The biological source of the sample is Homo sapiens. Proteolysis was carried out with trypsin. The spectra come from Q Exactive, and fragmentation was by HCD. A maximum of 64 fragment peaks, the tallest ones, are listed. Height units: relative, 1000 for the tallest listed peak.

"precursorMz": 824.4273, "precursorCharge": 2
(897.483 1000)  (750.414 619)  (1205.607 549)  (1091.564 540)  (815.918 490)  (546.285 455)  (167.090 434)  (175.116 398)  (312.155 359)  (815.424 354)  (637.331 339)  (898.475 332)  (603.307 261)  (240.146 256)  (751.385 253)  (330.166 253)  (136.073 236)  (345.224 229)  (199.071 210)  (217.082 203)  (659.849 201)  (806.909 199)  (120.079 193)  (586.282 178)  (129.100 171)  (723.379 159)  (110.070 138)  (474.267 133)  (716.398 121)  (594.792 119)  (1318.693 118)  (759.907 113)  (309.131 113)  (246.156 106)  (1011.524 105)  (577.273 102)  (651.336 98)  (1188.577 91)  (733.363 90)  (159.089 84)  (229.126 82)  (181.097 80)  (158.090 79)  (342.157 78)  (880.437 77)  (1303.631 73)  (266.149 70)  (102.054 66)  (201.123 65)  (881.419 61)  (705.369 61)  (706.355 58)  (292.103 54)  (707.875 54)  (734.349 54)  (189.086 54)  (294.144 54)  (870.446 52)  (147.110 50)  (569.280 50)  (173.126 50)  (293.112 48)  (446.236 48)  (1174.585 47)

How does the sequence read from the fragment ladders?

From precursor m/z 824.4273 and charge 2+, the neutral mass comes to 1646.840 Da.

Series: y; read from: C-terminus; start: water plus a proton (19.018):
y1 175.116: +156.098 = R
y2 246.156: +71.040 = A
y3 345.224: +99.068 = V
y4 474.267: +129.043 = E
y5 637.331: +163.064 = Y
y6 750.414: +113.083 = L/I
y7 897.483: +147.069 = F
y8 1091.564: +194.081 = H(+57.02)
y9 1205.607: +114.043 = N
y10 1318.693: +113.086 = L/I
Last y ion to MH+: 329.15 = a stretch of undetermined residues

b series | from N-terminus | start H+ (1.007):
b2 217.082: +216.075 = possibly D + T, or E + S (order not shown)
b3 330.166: +113.084 = L/I
b ion 1011.524: +681.358 = a stretch of undetermined residues
b ion 1174.585: +163.061 = Y
b ion 1303.631: +129.046 = E
The last b ion falls 326.21 short of MH+ minus water, which corresponds to a stretch of undetermined residues

The steps fix [216.075 Da]LLNH[Carbamidomethyl]FLYEVAR, where a mass stands for residues that they leave open. Mass does not tell L from I, so L stands for either.

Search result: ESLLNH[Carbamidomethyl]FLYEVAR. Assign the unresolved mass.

216.075 Da is ES, whose residues add up to 216.075.
Calculated mass 1646.842 Da; observed 1646.840 Da.

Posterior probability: 90%
Fragment ions: 175.12 (y1); 246.16 (y2); 345.22 (y3); 474.27 (y4); 637.33 (y5); 750.41 (y6); 897.48 (y7); 1091.56 (y8); 546.29 (y8++); 1205.61 (y9); 603.31 (y9++); 1318.69 (y10); 659.85 (y10++); 716.40 (y11++); 759.91 (y12++); 217.08 (b2); 330.17 (b3); 1011.52 (b8); 1174.59 (b9); 1303.63 (b10); 158.09 (y1-NH3); 1188.58 (y9-NH3); 594.79 (y9-NH3++); 651.34 (y10-NH3++); 707.88 (y11-NH3++); 199.07 (b2-H2O); 312.16 (b3-H2O); 733.36 (b6-H2O); 734.35 (b6-NH3); 880.44 (b7-H2O); 881.42 (b7-NH3); 102.05 (a1); 189.09 (a2); 815.42 (parent-H2O++); 815.92 (parent-NH3++); 201.12 (internal-SL); 293.11 (internal-YE); 309.13 (internal-NH[Carbamidomethyl]); 342.16 (internal-H[Carbamidomethyl]F); 569.28 (internal-LNH[Carbamidomethyl]F); 110.07 (H immonium); 120.08 (F immonium); 136.07 (Y immonium)